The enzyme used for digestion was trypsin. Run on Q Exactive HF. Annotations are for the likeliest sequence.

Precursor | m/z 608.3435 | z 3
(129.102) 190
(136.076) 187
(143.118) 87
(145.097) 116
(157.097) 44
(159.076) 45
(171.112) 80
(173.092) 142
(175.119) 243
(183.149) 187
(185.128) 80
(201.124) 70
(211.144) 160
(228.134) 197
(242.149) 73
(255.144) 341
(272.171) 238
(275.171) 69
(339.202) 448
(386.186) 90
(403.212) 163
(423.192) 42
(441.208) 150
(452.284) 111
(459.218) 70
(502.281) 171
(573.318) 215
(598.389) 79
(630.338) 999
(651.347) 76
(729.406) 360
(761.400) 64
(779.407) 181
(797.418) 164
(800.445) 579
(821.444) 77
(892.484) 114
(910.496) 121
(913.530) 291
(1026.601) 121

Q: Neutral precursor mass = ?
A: (m/z − 1.00728) × 3 = 1822.009 Da.

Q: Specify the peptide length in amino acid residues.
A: A total of 19 residues.

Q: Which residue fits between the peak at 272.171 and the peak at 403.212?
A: Delta = 131.041; match: methionine (M) (residue mass 131.040).

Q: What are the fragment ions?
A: {"y1": 175.119, "y2": 272.171, "y3": 403.212, "y4": 502.281, "y5": 573.318, "y6": 630.338, "y7": 729.406, "y8": 800.445, "y9": 913.530, "b2": 173.092, "b6": 459.218, "b9": 797.418, "b10": 910.496, "y2-NH3": 255.144, "y3-NH3": 386.186, "b6-H2O": 441.208, "b8-H2O": 651.347, "b9-H2O": 779.407, "b10-H2O": 892.484, "a2": 145.097, "VG-CO internal": 129.102, "AV-CO internal": 143.118, "VG internal": 157.097, "TG internal": 159.076, "AV internal": 171.112, "PL-CO internal": 183.149, "LA internal": 185.128, "PL internal": 211.144, "AVG internal": 228.134, "LQ internal": 242.149, "PLQ internal": 339.202, "PLQI internal": 452.284}

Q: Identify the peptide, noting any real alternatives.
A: ATGTGAPLQILAVGAVMPR (almost certain)

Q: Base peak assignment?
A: The identity of the m/z 630.338 peak is y6: the last 6 residues (GAVMPR), charge 1+.